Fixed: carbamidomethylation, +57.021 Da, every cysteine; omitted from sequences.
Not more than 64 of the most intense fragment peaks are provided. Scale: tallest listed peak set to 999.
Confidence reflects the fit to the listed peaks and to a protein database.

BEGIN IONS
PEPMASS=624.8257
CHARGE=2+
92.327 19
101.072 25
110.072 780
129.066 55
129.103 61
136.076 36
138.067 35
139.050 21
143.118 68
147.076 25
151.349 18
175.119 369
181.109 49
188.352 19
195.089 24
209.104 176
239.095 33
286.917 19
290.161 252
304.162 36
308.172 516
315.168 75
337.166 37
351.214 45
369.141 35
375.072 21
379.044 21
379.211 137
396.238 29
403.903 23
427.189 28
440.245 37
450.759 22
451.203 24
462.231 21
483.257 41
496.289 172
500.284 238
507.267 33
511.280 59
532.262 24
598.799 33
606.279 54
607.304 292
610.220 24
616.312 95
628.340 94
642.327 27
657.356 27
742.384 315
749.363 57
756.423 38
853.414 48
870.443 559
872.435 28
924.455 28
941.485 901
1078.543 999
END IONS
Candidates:
1. GLHAQNQPVER 99%
Modified residues: none; Calculated monoisotopic mass: 1247.6371 Da; Precursor mass error: -0.2 ppm; Intensity explained: 80%; Cleavages seen: 8 of 10; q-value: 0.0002; From protein: Selenocysteine-specific elongation factor (selB, A0A7H8UBV5); Protein positions: 220-230; Measured neutral mass: 1247.637 Da; Stretches of unproven order: G1-L2, P8-V9
Annotated peaks: 101.072 (Imm-Q), 110.072 (Imm-H), 143.118 (a2), 175.119 (y1), 181.109 (internal HA-CO), 209.104 (internal HA), 290.161 (b3-H2O), 304.162 (y2), 308.172 (b3), 351.214 (a4), 379.211 (b4), 451.203 (internal HAQN), 483.257 (y4-NH3), 500.284 (y4), 507.267 (b5), 616.312 (precursor-NH3^2+), 628.340 (y5), 742.384 (y6), 749.363 (b7), 853.414 (y7-NH3), 870.443 (y7), 924.455 (y8-NH3), 941.485 (y8), 1078.543 (y9)

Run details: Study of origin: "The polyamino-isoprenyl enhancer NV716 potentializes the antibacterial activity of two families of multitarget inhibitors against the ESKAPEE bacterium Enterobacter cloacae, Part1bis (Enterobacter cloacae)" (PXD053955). The sample is from Enterobacter cloacae. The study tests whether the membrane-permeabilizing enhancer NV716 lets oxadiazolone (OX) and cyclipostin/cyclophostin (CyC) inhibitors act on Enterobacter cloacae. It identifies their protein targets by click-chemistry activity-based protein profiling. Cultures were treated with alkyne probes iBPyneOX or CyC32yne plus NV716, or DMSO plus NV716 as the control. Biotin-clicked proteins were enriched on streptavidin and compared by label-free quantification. Conditions of this sample: strain: ATCC 23355; material: cell lysate; extract: streptavidin enrichment of click-labelled proteins. The digesting enzyme was trypsin. Spectrometer: Q Exactive Plus. Note that fragments of known charge are reported as if singly charged.